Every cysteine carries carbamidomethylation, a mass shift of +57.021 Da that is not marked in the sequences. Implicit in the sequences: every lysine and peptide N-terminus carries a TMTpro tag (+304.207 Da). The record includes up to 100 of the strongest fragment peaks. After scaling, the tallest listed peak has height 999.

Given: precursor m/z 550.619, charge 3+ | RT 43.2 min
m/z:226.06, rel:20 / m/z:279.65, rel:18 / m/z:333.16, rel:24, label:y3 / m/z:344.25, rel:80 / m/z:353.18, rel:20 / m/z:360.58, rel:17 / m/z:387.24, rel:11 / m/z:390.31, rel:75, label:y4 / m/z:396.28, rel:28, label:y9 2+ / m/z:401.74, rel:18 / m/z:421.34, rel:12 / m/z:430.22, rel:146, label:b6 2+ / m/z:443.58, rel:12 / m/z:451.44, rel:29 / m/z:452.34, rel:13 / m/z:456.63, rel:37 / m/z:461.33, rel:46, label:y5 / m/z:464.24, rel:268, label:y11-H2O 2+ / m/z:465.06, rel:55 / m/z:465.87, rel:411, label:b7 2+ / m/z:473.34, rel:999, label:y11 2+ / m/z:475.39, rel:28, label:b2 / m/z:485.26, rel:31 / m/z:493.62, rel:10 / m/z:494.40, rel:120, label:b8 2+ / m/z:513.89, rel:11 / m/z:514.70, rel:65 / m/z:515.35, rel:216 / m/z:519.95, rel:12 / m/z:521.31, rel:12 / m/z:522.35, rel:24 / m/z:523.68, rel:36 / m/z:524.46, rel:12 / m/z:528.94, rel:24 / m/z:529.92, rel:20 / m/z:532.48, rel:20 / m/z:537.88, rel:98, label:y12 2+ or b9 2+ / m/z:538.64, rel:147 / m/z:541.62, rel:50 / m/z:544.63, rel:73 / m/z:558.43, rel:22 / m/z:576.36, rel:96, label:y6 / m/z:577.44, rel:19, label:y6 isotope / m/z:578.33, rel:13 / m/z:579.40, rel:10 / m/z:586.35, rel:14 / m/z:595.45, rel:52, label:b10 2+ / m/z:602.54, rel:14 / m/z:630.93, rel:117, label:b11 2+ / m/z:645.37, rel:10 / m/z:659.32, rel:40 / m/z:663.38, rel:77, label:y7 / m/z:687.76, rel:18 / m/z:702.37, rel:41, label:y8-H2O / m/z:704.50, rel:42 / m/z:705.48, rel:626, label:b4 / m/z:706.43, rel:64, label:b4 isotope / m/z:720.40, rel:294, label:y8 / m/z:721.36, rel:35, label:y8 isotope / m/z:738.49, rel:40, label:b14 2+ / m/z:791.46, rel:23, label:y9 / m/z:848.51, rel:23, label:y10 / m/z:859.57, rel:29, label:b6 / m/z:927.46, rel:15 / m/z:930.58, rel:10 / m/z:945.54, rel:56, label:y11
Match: GLTEPGAGSDAGGTR
Est. probability: 99%
Formula: C61[13C]7H113N19[15N]2O26
Intensity explained: 75%
Bonds covered: 11 of 14
Specificity: one end was not made by the enzyme
Residues whose order the peaks leave open: G1-L2, T3-E4, G13-T14

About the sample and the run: organism=Streptomyces venezuelae. The sample: strain: NRRL B-65442; material: mycelium from agar colonies; time: 5 days; mixed channels: wild type and mtrA deletion, each on MYM agar and R2YE agar; genome: NZ_CP018074.1. Cleaved with trypsin. The spectra come from Orbitrap Eclipse, and fragmentation was by CID. The fragment scans are low resolution (about ±0.5 m/z).